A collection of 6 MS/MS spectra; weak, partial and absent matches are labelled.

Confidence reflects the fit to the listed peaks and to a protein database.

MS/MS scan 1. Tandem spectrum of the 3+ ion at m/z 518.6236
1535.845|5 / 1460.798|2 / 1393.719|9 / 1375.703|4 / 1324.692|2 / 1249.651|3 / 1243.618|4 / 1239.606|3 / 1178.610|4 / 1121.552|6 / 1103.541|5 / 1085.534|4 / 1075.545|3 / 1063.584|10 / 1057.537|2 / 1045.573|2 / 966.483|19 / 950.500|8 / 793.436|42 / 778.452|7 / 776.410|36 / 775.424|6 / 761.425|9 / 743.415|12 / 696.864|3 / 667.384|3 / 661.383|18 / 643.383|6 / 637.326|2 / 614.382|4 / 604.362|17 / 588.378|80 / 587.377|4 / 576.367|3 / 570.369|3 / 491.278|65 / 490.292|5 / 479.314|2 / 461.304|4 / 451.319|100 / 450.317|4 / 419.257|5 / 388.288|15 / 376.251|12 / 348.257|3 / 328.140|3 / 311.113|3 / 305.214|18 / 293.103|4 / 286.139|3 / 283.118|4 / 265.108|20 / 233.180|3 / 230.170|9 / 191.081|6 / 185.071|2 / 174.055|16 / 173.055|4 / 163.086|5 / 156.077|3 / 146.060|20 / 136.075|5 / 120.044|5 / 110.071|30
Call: (+304.21)-ADLGDW(+3.99)HK(+304.21) (90%)
Peak identities:
1535.845|5 (n/a) / 1460.798|2 (n/a) / 1393.719|9 (n/a) / 1375.703|4 (n/a) / 1324.692|2 (n/a) / 1249.651|3 (n/a) / 1243.618|4 (n/a) / 1239.606|3 (n/a) / 1178.610|4 (y7) / 1121.552|6 (n/a) / 1103.541|5 (b7) / 1085.534|4 (b7-H2O) / 1075.545|3 (a7) / 1063.584|10 (y6) / 1057.537|2 (n/a) / 1045.573|2 (y6-H2O) / 966.483|19 (b6) / 950.500|8 (y5) / 793.436|42 (n/a) / 778.452|7 (y3) / 776.410|36 (b5) / 775.424|6 (n/a) / 761.425|9 (y3-NH3) / 743.415|12 (n/a) / 696.864|3 (n/a) / 667.384|3 (n/a) / 661.383|18 (b4) / 643.383|6 (n/a) / 637.326|2 (n/a) / 614.382|4 (n/a) / 604.362|17 (b3) / 588.378|80 (y2) / 587.377|4 (n/a) / 576.367|3 (a3) / 570.369|3 (y2-H2O) / 491.278|65 (b2) / 490.292|5 (n/a) / 479.314|2 (n/a) / 461.304|4 (n/a) / 451.319|100 (y1) / 450.317|4 (n/a) / 419.257|5 (n/a) / 388.288|15 (n/a) / 376.251|12 (b1) / 348.257|3 (a1) / 328.140|3 (int W(+3.99)H) / 311.113|3 (n/a) / 305.214|18 (intact tag) / 293.103|4 (n/a) / 286.139|3 (int DLG) / 283.118|4 (n/a) / 265.108|20 (n/a) / 233.180|3 (n/a) / 230.170|9 (n/a) / 191.081|6 (n/a) / 185.071|2 (n/a) / 174.055|16 (n/a) / 173.055|4 (int GD) / 163.086|5 (n/a) / 156.077|3 (n/a) / 146.060|20 (n/a) / 136.075|5 (n/a) / 120.044|5 (n/a) / 110.071|30 (imm. H)

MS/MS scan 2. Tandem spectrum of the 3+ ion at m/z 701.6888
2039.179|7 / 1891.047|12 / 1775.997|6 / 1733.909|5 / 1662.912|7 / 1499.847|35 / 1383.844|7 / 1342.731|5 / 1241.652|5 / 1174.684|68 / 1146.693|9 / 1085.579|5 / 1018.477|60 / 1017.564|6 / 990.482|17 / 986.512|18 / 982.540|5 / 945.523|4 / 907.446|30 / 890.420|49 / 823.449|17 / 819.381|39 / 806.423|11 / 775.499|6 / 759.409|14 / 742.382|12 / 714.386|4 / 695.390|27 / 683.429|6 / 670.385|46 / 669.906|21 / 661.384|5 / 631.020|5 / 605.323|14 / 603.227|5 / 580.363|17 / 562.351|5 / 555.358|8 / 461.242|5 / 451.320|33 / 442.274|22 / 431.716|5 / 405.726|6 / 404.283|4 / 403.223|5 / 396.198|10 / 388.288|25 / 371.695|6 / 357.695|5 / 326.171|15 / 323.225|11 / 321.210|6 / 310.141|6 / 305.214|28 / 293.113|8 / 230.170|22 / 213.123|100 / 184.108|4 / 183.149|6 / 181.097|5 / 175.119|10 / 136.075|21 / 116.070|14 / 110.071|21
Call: [+304.2071]-HIDC[+45.9877]AQVYQN[+0.9840]EK[+304.2071] (90%)
Peak identities:
2039.179|7 (n/a) / 1891.047|12 (n/a) / 1775.997|6 (n/a) / 1733.909|5 (n/a) / 1662.912|7 (n/a) / 1499.847|35 (n/a) / 1383.844|7 (n/a) / 1342.731|5 (n/a) / 1241.652|5 (n/a) / 1174.684|68 (n/a) / 1146.693|9 (n/a) / 1085.579|5 (y6) / 1018.477|60 (b6) / 1017.564|6 (n/a) / 990.482|17 (a6) / 986.512|18 (y5) / 982.540|5 (n/a) / 945.523|4 (n/a) / 907.446|30 (n/a) / 890.420|49 (b5) / 823.449|17 (y4) / 819.381|39 (b4) / 806.423|11 (y4-NH3) / 775.499|6 (n/a) / 759.409|14 (n/a) / 742.382|12 (n/a) / 714.386|4 (n/a) / 695.390|27 (y3) / 683.429|6 (n/a) / 670.385|46 (b3) / 669.906|21 (n/a) / 661.384|5 (n/a) / 631.020|5 (n/a) / 605.323|14 (n/a) / 603.227|5 (n/a) / 580.363|17 (y2) / 562.351|5 (y2-H2O) / 555.358|8 (b2) / 461.242|5 (n/a) / 451.320|33 (y1) / 442.274|22 (b1) / 431.716|5 (n/a) / 405.726|6 (n/a) / 404.283|4 (n/a) / 403.223|5 (y4-H2O++) / 396.198|10 (n/a) / 388.288|25 (n/a) / 371.695|6 (n/a) / 357.695|5 (n/a) / 326.171|15 (n/a) / 323.225|11 (n/a) / 321.210|6 (n/a) / 310.141|6 (n/a) / 305.214|28 (intact tag) / 293.113|8 (n/a) / 230.170|22 (n/a) / 213.123|100 (n/a) / 184.108|4 (n/a) / 183.149|6 (n/a) / 181.097|5 (n/a) / 175.119|10 (n/a) / 136.075|21 (imm. Y) / 116.070|14 (n/a) / 110.071|21 (imm. H)

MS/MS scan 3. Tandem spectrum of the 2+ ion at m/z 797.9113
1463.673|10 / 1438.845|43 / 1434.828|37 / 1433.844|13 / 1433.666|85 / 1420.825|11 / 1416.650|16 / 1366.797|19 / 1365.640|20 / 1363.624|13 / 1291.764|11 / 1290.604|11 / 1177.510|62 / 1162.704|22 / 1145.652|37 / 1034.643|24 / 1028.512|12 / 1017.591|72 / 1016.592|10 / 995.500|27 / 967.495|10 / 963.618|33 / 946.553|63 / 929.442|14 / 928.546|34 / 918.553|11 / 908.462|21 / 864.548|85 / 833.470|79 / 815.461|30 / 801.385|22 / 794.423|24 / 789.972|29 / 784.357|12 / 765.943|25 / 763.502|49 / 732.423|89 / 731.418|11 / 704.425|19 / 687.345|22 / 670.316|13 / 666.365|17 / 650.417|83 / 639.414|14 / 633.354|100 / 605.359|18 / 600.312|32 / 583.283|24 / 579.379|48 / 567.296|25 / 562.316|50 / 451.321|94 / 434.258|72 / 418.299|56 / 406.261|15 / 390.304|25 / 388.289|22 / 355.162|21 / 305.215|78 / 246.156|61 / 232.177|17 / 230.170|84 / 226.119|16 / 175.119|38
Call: [+304.2071]-LC[+45.9877]VQNSPQEAR (85%)
Peak identities:
1463.673|10 (n/a) / 1438.845|43 (n/a) / 1434.828|37 (n/a) / 1433.844|13 (n/a) / 1433.666|85 (n/a) / 1420.825|11 (n/a) / 1416.650|16 (n/a) / 1366.797|19 (n/a) / 1365.640|20 (n/a) / 1363.624|13 (n/a) / 1291.764|11 (n/a) / 1290.604|11 (n/a) / 1177.510|62 (y10) / 1162.704|22 (n/a) / 1145.652|37 (n/a) / 1034.643|24 (n/a) / 1028.512|12 (y9) / 1017.591|72 (n/a) / 1016.592|10 (n/a) / 995.500|27 (b6) / 967.495|10 (n/a) / 963.618|33 (n/a) / 946.553|63 (n/a) / 929.442|14 (y8) / 928.546|34 (n/a) / 918.553|11 (n/a) / 908.462|21 (b5) / 864.548|85 (n/a) / 833.470|79 (n/a) / 815.461|30 (n/a) / 801.385|22 (y7) / 794.423|24 (b4) / 789.972|29 (n/a) / 784.357|12 (y7-NH3) / 765.943|25 (n/a) / 763.502|49 (n/a) / 732.423|89 (n/a) / 731.418|11 (n/a) / 704.425|19 (n/a) / 687.345|22 (y6) / 670.316|13 (y6-NH3) / 666.365|17 (b3) / 650.417|83 (n/a) / 639.414|14 (n/a) / 633.354|100 (n/a) / 605.359|18 (n/a) / 600.312|32 (y5) / 583.283|24 (y5-NH3) / 579.379|48 (n/a) / 567.296|25 (b2) / 562.316|50 (n/a) / 451.321|94 (n/a) / 434.258|72 (n/a) / 418.299|56 (b1) / 406.261|15 (n/a) / 390.304|25 (a1) / 388.289|22 (n/a) / 355.162|21 (int PQE) / 305.215|78 (intact tag) / 246.156|61 (y2) / 232.177|17 (n/a) / 230.170|84 (n/a) / 226.119|16 (n/a) / 175.119|38 (y1)

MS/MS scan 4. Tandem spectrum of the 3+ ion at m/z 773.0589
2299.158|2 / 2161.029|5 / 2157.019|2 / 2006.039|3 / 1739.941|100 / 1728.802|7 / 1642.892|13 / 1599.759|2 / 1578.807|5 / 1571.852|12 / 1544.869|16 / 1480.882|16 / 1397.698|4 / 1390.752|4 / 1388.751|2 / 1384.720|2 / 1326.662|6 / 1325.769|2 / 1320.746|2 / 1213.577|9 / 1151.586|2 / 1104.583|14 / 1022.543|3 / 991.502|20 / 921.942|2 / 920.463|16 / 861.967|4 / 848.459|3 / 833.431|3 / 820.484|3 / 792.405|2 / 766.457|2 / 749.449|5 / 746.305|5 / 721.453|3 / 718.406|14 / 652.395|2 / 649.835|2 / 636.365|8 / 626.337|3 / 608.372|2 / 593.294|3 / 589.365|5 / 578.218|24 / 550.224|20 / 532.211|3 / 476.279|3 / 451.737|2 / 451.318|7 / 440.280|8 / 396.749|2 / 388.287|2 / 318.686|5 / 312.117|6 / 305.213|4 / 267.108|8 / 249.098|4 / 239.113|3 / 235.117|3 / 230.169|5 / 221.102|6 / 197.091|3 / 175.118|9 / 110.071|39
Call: (+304.21)-VN(-17.03)DEHPAYLASDEITTVR (35%)
Peak identities:
2299.158|2 (n/a) / 2161.029|5 (n/a) / 2157.019|2 (n/a) / 2006.039|3 (n/a) / 1739.941|100 (n/a) / 1728.802|7 (b13) / 1642.892|13 (n/a) / 1599.759|2 (b12) / 1578.807|5 (n/a) / 1571.852|12 (n/a) / 1544.869|16 (n/a) / 1480.882|16 (n/a) / 1397.698|4 (b10) / 1390.752|4 (n/a) / 1388.751|2 (n/a) / 1384.720|2 (n/a) / 1326.662|6 (b9) / 1325.769|2 (n/a) / 1320.746|2 (n/a) / 1213.577|9 (b8) / 1151.586|2 (n/a) / 1104.583|14 (y10) / 1022.543|3 (n/a) / 991.502|20 (y9) / 921.942|2 (n/a) / 920.463|16 (y8) / 861.967|4 (n/a) / 848.459|3 (n/a) / 833.431|3 (y7) / 820.484|3 (n/a) / 792.405|2 (n/a) / 766.457|2 (n/a) / 749.449|5 (n/a) / 746.305|5 (n/a) / 721.453|3 (n/a) / 718.406|14 (y6) / 652.395|2 (n/a) / 649.835|2 (n/a) / 636.365|8 (n/a) / 626.337|3 (n/a) / 608.372|2 (n/a) / 593.294|3 (n/a) / 589.365|5 (y5) / 578.218|24 (n/a) / 550.224|20 (n/a) / 532.211|3 (n/a) / 476.279|3 (y4) / 451.737|2 (n/a) / 451.318|7 (n/a) / 440.280|8 (n/a) / 396.749|2 (n/a) / 388.287|2 (n/a) / 318.686|5 (n/a) / 312.117|6 (n/a) / 305.213|4 (intact tag) / 267.108|8 (n/a) / 249.098|4 (n/a) / 239.113|3 (n/a) / 235.117|3 (n/a) / 230.169|5 (n/a) / 221.102|6 (n/a) / 197.091|3 (n/a) / 175.118|9 (y1) / 110.071|39 (imm. H)

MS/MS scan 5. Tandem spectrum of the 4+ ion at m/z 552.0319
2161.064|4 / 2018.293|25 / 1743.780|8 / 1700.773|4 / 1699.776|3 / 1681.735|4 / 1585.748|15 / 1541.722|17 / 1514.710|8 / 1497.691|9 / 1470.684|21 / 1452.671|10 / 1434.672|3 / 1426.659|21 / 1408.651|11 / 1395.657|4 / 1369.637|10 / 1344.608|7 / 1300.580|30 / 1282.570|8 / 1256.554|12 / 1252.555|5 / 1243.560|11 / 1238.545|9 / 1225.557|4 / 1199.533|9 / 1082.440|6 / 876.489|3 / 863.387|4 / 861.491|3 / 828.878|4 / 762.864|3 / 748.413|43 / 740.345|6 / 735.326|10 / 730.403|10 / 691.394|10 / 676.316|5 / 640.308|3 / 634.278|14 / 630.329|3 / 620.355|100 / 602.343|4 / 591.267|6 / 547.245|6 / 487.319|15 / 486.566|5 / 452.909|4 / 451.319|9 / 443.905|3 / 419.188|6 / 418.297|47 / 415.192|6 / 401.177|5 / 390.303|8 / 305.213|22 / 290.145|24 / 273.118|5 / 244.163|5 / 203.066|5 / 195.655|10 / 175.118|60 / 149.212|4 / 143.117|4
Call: none found

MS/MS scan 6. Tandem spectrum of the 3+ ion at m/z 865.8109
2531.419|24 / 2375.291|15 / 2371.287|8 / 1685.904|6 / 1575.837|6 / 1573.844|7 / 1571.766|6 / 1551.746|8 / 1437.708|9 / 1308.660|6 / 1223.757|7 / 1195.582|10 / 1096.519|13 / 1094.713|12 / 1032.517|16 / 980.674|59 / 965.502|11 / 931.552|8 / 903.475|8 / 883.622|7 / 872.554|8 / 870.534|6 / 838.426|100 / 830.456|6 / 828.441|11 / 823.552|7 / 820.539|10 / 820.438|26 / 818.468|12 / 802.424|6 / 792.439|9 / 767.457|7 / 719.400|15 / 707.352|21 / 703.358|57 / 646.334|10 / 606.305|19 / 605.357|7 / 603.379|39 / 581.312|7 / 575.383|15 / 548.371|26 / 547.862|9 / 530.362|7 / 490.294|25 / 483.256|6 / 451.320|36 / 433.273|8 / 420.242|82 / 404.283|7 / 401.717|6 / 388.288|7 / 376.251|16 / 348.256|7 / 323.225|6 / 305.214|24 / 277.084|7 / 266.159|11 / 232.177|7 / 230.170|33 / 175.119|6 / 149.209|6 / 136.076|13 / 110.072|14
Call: (+304.21)-GEDTLM(+15.99)EYLENPK(+304.21)K(+304.21) (99%)
Peak identities:
2531.419|24 (n/a) / 2375.291|15 (n/a) / 2371.287|8 (n/a) / 1685.904|6 (n/a) / 1575.837|6 (n/a) / 1573.844|7 (n/a) / 1571.766|6 (n/a) / 1551.746|8 (b11-CH4SO) / 1437.708|9 (b10-CH4SO) / 1308.660|6 (b9-CH4SO) / 1223.757|7 (y5) / 1195.582|10 (b8-CH4SO) / 1096.519|13 (b7) / 1094.713|12 (y4) / 1032.517|16 (b7-CH4SO) / 980.674|59 (y3) / 965.502|11 (n/a) / 931.552|8 (n/a) / 903.475|8 (b6-CH4SO) / 883.622|7 (y2) / 872.554|8 (n/a) / 870.534|6 (n/a) / 838.426|100 (n/a) / 830.456|6 (n/a) / 828.441|11 (n/a) / 823.552|7 (n/a) / 820.539|10 (n/a) / 820.438|26 (b5) / 818.468|12 (n/a) / 802.424|6 (b5-H2O) / 792.439|9 (a5) / 767.457|7 (n/a) / 719.400|15 (n/a) / 707.352|21 (b4) / 703.358|57 (n/a) / 646.334|10 (n/a) / 606.305|19 (b3) / 605.357|7 (n/a) / 603.379|39 (y5-H2O++) / 581.312|7 (n/a) / 575.383|15 (n/a) / 548.371|26 (n/a) / 547.862|9 (y4++) / 530.362|7 (n/a) / 490.294|25 (n/a) / 483.256|6 (n/a) / 451.320|36 (y1) / 433.273|8 (n/a) / 420.242|82 (n/a) / 404.283|7 (n/a) / 401.717|6 (n/a) / 388.288|7 (n/a) / 376.251|16 (n/a) / 348.256|7 (n/a) / 323.225|6 (n/a) / 305.214|24 (intact tag) / 277.084|7 (n/a) / 266.159|11 (n/a) / 232.177|7 (n/a) / 230.170|33 (n/a) / 175.119|6 (n/a) / 149.209|6 (n/a) / 136.076|13 (imm. Y) / 110.072|14 (n/a)

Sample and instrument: Organism(s): Mus musculus. Digestion of the proteins employed trypsin. Source instrument: Orbitrap Fusion Lumos.